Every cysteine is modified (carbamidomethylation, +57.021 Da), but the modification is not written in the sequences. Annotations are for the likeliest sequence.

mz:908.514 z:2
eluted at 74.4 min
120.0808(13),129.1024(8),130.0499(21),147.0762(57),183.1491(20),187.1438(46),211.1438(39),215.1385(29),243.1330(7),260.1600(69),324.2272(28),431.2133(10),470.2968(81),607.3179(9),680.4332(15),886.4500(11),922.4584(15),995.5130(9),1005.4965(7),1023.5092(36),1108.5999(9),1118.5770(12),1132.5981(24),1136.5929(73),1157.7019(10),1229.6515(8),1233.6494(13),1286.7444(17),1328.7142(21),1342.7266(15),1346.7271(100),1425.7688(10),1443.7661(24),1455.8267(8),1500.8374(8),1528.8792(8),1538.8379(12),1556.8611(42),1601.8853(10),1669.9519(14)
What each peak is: y1 at 147.0762; y2 at 260.1600; y4 at 470.2968; y6 at 680.4332; y10 at 1157.7019; y11 at 1286.7444; y13 at 1500.8374; y14 at 1601.8853; b2 at 215.1385; b4 at 431.2133; b8 at 886.4500; b9 at 1023.5092; b10 at 1136.5929; b11 at 1233.6494; b12 at 1346.7271; b14 at 1556.8611; b15 at 1669.9519; y1-NH3 at 130.0499; y2-NH3 at 243.1330; b9-H2O at 1005.4965; b10-H2O at 1118.5770; b12-H2O at 1328.7142; b13-H2O at 1425.7688; a2 at 187.1438; a9 at 995.5130; a10 at 1108.5999; a14 at 1528.8792; internal-LP-CO at 183.1491; internal-LP at 211.1438; internal-LPL at 324.2272
Potential peptides:
#1 TLTDVENLHLPLPLLQ, probability 0.99
PTMs: none
Monoisotopic mass: 1815.0142 Da
Intensity explained: 86%
Backbone bonds with an ion: 12 of 15
Source protein: Beta-casein (CSN2, P02666)
Position in protein: 141-156
Residues whose order the peaks leave open: T1-L2, N7-L8, P13-L14

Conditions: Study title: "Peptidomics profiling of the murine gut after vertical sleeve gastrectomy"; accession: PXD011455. Sample from Mus musculus. Experimental condition: extract: 80% acetonitrile supernatant, HLB solid phase extraction, reduced and alkylated peptides. A protease was not used on the sample before the peptides were measured. The instrument in this experiment was Q Exactive.